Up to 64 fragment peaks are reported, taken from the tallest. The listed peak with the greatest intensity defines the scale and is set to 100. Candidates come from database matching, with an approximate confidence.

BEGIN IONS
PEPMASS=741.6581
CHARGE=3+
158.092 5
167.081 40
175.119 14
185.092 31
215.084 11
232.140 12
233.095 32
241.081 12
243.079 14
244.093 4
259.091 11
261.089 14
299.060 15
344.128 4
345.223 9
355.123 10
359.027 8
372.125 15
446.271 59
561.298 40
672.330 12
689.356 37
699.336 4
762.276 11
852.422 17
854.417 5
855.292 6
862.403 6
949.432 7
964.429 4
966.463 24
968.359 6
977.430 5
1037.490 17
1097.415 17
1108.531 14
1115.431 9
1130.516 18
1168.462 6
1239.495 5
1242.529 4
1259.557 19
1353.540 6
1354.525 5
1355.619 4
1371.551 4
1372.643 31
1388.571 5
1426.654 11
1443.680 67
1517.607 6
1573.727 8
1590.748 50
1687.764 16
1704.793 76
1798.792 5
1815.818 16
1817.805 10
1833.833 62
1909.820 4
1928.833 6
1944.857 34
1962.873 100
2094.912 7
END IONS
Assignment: EMEENFALEAANYQDTIGR plus a sodium ion in place of a proton (+21.982 Da), site not determined [90%]
Organism: Rattus norvegicus
Marked peaks:
| m/z | ion |
|---|---|
| 158.092 | y1-NH3 |
| 175.119 | y1 |
| 232.140 | y2 |
| 233.095 | a2 |
| 241.081 | int(EE-H2O) |
| 243.079 | b2-H2O |
| 244.093 | int(EN) |
| 259.091 | int(EE) |
| 261.089 | b2 |
| 345.223 | y3 |
| 372.125 | b3-H2O |
| 446.271 | y4 |
| 561.298 | y5 |
| 672.330 | y6-NH3 |
| 689.356 | y6 |
| 762.276 | b6-H2O |
| 852.422 | y7 |
| 949.432 | y8-NH3 |
| 966.463 | y8 |
| 1037.490 | y9 |
| 1097.415 | b9-H2O |
| 1108.531 | y10 |
| 1115.431 | b9 |
| 1168.462 | b10-H2O |
| 1239.495 | b11-H2O |
| 1242.529 | y11-NH3 |
| 1259.557 | y11 |
| 1353.540 | b12-H2O |
| 1354.525 | b12-NH3 |
| 1355.619 | y12-NH3 |
| 1371.551 | b12 |
| 1372.643 | y12 |
| 1426.654 | y13-NH3 |
| 1443.680 | y13 |
| 1573.727 | y14-NH3 |
| 1590.748 | y14 |
| 1687.764 | y15-NH3 |
| 1704.793 | y15 |
| 1815.818 | y16-H2O |
| 1833.833 | y16 |
| 1944.857 | y17-H2O |
| 1962.873 | y17 |

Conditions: Source organism: Rattus norvegicus. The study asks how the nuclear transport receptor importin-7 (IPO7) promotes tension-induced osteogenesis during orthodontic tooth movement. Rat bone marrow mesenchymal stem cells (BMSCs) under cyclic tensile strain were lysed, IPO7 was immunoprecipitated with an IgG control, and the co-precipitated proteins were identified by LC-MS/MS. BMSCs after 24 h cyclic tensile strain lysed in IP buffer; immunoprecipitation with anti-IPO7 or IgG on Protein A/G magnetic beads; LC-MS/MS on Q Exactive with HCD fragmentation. Sample conditions: material: bone marrow mesenchymal stem cells (lysate); pull-down: IgG control; extract: immunoprecipitate. The protein sample was treated with trypsin for digestion. Instrument | Q Exactive. These are deconvoluted peaks, so an ion of higher charge, the precursor included, can appear at its 1+ m/z.